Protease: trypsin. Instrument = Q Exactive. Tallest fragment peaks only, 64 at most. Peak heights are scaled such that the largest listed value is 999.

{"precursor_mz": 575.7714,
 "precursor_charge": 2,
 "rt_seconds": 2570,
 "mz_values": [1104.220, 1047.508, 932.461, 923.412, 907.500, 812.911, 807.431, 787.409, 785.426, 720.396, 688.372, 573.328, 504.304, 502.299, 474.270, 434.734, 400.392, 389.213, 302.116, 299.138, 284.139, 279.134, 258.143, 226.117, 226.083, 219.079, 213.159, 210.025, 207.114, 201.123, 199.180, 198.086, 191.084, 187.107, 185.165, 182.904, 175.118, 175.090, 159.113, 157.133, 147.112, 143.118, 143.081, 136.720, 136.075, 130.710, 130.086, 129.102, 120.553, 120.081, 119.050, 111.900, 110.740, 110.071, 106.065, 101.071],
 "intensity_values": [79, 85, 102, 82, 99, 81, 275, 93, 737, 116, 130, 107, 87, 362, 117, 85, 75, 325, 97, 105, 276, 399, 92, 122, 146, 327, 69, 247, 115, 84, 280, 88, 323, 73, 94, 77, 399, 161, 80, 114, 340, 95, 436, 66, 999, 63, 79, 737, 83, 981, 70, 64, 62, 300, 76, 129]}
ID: SMM(+15.99)PWIGANK
Chance of being right: 99%
Formula: C50H79N13O14S2; Theoretical neutral mass: 1149.5311 Da; Error: -2.5 ppm; Bonds covered: 6 of 9; Neutral mass: 1149.528 Da; Residues the ladder does not order: S1-M2, G7-N9
Fragment matches: [(129.102, "y1-H2O"), (130.086, "y1-NH3"), (147.112, "y1"), (191.084, "a2"), (219.079, "b2"), (302.116, "b3-CH4SO"), (389.213, "y4"), (502.299, "y5"), (688.372, "y6"), (785.426, "y7"), (932.461, "y8")]